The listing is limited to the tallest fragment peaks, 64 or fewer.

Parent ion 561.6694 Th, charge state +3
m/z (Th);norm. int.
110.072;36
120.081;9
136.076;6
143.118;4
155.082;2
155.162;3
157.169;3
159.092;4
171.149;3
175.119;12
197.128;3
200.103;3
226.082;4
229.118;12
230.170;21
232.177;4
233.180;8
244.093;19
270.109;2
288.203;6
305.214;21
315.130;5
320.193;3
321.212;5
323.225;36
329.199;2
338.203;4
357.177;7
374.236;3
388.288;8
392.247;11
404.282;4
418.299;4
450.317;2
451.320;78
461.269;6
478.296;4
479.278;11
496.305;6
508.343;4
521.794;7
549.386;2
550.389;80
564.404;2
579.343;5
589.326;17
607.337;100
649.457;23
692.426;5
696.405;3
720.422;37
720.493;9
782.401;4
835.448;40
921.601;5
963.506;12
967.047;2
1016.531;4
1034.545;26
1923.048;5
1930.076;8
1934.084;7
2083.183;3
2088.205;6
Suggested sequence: (tmtpro)-SSQIDQAVVK(tmtpro) (99%)
Chemical formula: C61[13C]14H129N15[15N]4O23
Precursor error: +0.2 ppm
Backbone bonds with an ion: 9 of 9
Taxon: Python bivittatus
Observed mass: 1681.986 Da
Order not shown by the fragments: none
Interpreted peaks:
200.103  int. QA
229.118  int. ID
244.093  int. DQ
305.214  tag ion
315.130  int. DQA
357.177  int. QID
392.247  b1
451.320  y1
461.269  b2-H2O
479.278  b2
550.389  y2
579.343  a3
589.326  b3-H2O
607.337  b3
649.457  y3
692.426  a4
720.422  b4
720.493  y4
835.448  b5
963.506  b6
1016.531  b7-H2O
1034.545  b7

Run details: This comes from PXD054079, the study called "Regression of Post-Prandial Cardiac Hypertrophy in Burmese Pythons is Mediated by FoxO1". Material from Python bivittatus was analysed. Sample details: material: heart ventricle tissue; mixed: pooled feeding timepoints (TMT multiplex). Proteins were cut into peptides with trypsin. Data were collected on Q Exactive HF-X. Note that fragments of known charge are reported as if singly charged.